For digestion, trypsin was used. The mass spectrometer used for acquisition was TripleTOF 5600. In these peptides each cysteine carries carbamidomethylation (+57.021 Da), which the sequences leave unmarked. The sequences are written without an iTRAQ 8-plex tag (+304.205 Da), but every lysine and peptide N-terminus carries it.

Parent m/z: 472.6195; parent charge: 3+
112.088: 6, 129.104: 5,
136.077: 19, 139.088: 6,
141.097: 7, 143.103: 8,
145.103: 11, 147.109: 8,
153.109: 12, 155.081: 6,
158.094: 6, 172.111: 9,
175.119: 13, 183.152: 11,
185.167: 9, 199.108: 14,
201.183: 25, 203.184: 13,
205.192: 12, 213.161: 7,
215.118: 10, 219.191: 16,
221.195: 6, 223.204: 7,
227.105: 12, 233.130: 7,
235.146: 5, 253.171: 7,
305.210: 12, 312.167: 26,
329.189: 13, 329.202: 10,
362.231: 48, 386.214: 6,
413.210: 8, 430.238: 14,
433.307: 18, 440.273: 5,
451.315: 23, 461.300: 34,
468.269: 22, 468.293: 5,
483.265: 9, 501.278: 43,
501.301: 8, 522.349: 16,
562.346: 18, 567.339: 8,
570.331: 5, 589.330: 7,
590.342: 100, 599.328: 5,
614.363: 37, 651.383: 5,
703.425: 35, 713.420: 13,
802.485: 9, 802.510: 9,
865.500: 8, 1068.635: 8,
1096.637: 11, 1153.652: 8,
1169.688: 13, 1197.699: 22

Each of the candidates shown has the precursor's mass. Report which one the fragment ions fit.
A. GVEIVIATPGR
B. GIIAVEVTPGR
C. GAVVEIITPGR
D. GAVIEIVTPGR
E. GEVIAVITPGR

A fits best. Matched fragment ions of the b and y series: 11 for A, 4 for B, 4 for C, 4 for D and 7 for E.

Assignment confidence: 0.99
Assignments:
m/z 175.119: y1 +R
m/z 329.189: y3 +PG
m/z 430.238: y4 +T
m/z 501.278: y5 +A
m/z 614.363: y6 +I
m/z 713.420: y7 +V
m/z 362.231: b1 +G
m/z 461.300: b2 +V
m/z 590.342: b3 +E
m/z 703.425: b4 +I
m/z 802.485: b5 +V
m/z 158.094: y1-NH3
m/z 215.118: y2-NH3
m/z 312.167: y3-NH3
m/z 413.210: y4-NH3
m/z 483.265: y5-H2O
m/z 433.307: a2
m/z 562.346: a3
m/z 155.081: internal-PG
m/z 199.108: internal-TP
m/z 305.210: whole tag